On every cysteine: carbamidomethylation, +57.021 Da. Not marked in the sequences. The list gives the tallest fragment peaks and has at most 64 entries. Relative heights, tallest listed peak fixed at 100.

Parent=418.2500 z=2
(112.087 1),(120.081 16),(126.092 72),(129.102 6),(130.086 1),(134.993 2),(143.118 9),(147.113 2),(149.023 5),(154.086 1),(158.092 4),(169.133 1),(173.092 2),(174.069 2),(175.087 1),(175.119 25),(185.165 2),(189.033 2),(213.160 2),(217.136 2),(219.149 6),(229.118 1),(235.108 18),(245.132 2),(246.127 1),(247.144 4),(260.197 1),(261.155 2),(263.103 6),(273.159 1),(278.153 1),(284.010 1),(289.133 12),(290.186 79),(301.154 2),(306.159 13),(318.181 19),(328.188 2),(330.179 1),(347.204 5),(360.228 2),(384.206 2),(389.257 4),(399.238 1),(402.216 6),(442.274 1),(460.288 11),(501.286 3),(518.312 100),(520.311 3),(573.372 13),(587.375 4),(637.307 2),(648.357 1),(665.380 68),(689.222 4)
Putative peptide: [Acetyl]-KFVLMR, probability 0.90
PTMs: acetylation on the N-terminus
Mass error: +8.2 ppm
Share of listed intensity explained: 68%
Bond coverage: 4 of 5
Species: Homo sapiens
Fragment assignments: {"112.087": "R-NH3 immonium", "120.081": "F immonium", "143.118": "a1", "158.092": "y1-NH3", "175.119": "y1", "185.165": "int VL-CO", "213.160": "int VL", "217.136": "int LM-CO", "219.149": "int FV-CO", "245.132": "int LM", "247.144": "int FV", "289.133": "y2-NH3", "290.186": "a2", "301.154": "b2-NH3", "306.159": "y2", "318.181": "b2", "360.228": "int FVL", "389.257": "a3", "399.238": "b3-H2O", "402.216": "y3-NH3", "501.286": "y4-NH3", "518.312": "y4", "648.357": "y5-NH3", "665.380": "y5"}

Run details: The sample analysed here came from Homo sapiens. Enzyme used for proteolysis: trypsin. These are HCD spectra.